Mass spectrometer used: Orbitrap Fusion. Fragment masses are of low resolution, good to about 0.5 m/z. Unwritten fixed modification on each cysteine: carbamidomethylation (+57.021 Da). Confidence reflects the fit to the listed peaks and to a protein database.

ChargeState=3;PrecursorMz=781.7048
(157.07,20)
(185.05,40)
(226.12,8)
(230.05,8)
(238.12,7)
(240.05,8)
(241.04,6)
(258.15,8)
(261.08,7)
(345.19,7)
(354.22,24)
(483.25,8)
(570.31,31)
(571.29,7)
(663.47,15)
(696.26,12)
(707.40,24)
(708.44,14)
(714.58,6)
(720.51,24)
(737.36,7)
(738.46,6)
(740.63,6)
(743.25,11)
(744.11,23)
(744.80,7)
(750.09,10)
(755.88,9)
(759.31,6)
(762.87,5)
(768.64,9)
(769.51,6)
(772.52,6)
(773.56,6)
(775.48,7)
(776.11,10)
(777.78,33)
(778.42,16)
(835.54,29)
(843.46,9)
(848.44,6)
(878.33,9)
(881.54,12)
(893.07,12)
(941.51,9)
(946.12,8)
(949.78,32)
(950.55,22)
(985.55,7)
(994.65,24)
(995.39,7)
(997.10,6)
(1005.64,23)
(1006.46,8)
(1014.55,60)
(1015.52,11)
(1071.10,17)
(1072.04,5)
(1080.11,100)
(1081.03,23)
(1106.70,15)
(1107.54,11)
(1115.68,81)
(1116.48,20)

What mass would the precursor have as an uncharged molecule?
2342.093 Da, found by subtracting 1.00728 from the m/z and multiplying the difference by 3.

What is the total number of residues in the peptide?
20 residues long.

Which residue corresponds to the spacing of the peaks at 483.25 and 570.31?
Gap 87.06: serine (S), residue mass 87.03.

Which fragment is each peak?
483.25 [y(4)], 570.31 [y(5)], 707.40 [y(6)], 354.22 [y(6)(2+)], 843.46 [y(7)], 777.78 [y(13)(2+)], 835.54 [y(14)(2+)], 893.07 [y(15)(2+)], 949.78 [y(16)(2+)], 1014.55 [y(17)(2+)], 1115.68 [y(19)(2+)], 744.11 [y(19)(3+)], 1005.64 [y(17)-18(2+)], 1106.70 [y(19)-18(2+)], 995.39 [b(9)-17], 878.33 [b(15)-18(2+)], 157.07 [a(2) or y(2)(2+)], 185.05 [y(1) or b(2)], 720.51 [y(18)(3+) or b(19)(3+)], 1071.10 [b(19)-18(2+) or y(18)-18(2+)], 1080.11 [y(18)(2+) or b(19)(2+)], 571.29 [y(5)+i], 708.44 [y(6)+i]

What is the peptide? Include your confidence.
* IAMENDDGR[Label:13C(6)15N(4)]TEEEK[Label:13C(6)15N(2)]HSAVQR[Label:13C(6)15N(4)] | 0.99